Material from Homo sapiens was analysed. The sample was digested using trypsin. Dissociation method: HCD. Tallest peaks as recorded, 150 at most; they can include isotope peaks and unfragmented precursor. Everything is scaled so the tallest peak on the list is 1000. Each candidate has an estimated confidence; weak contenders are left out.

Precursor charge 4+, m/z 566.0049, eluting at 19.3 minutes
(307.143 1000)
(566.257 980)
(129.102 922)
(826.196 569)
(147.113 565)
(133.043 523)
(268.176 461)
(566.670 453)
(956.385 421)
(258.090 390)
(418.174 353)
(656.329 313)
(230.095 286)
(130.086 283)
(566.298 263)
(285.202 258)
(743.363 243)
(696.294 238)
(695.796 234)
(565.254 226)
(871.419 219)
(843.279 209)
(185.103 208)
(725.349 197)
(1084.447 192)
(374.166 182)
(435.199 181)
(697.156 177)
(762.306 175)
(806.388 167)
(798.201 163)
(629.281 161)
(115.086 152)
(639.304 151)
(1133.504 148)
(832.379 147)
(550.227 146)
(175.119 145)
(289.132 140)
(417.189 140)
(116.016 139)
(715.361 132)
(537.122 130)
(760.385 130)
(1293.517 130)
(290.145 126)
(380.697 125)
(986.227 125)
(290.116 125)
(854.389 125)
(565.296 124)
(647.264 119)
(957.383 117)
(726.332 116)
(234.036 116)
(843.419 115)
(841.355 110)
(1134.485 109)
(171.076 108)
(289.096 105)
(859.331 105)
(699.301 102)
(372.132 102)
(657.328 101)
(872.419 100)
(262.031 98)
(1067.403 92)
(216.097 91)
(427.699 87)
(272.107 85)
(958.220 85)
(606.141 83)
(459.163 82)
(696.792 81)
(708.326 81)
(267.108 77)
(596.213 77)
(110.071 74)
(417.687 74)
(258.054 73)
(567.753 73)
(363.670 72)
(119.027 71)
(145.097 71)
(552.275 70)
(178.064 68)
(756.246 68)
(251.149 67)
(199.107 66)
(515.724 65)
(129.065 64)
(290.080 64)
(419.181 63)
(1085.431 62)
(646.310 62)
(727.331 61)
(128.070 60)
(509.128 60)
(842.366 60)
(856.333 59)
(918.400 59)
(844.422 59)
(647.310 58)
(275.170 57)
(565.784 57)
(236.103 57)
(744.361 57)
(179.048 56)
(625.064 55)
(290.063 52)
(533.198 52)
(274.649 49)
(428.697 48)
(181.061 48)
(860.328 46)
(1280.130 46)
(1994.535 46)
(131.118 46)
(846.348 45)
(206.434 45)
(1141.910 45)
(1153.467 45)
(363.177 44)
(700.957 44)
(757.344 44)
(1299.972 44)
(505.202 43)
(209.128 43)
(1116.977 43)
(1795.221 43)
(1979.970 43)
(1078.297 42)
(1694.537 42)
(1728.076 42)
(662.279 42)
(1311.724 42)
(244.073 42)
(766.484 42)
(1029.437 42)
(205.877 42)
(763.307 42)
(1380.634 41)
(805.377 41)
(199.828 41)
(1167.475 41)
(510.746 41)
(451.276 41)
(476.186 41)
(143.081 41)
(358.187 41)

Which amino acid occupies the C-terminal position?
It is lysine (K).

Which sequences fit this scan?
* KRPC[Carbamidomethyl]NSQPC[Carbamidomethyl]SQRPDDQC[Carbamidomethyl]K, probability 0.99

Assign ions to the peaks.
307.143 y2, 129.102 y1-H2O, 147.113 y1, 133.043 imm(C(cam)), 268.176 b2-NH3, 418.174 y3-NH3, 656.329 b5, 130.086 y1-NH3, 285.202 b2, 743.363 b6, 696.294 y11^2 isotope, 695.796 y11^2, 871.419 b7, 725.349 b6-H2O, 435.199 y3, 762.306 y6, 629.281 int(PC[Carbamidomethyl]SQR), 639.304 b5-NH3, 1133.504 y9, 550.227 y4, 289.132 y2-H2O, 417.189 y3-H2O, 715.361 a6, 1293.517 y10, 290.116 y2-NH3, 854.389 b7-NH3, 647.264 y10^2, 726.332 b6-NH3, 843.419 a7, 372.132 int(PC[Carbamidomethyl]N), 657.328 b5 isotope, 872.419 b7 isotope, 427.699 b7-NH3^2, 459.163 int(PC[Carbamidomethyl]NS), 696.792 y11^2 2nd isotope, 267.108 y4-NH3^2, 363.670 b6-NH3^2, 419.181 y3-NH3 isotope, 727.331 b6-NH3 isotope, 918.400 y7, 844.422 a7 isotope, 744.361 b6 isotope, 533.198 y4-NH3, 363.177 b6-H2O^2, 1029.437 y8-NH3, 763.307 y6 isotope

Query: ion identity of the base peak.
m/z: 307.143 | Ion: y2 | Description: the last 2 residues (CK), charge 1+

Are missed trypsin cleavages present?
Cleavage did not occur after K1; the total is 1.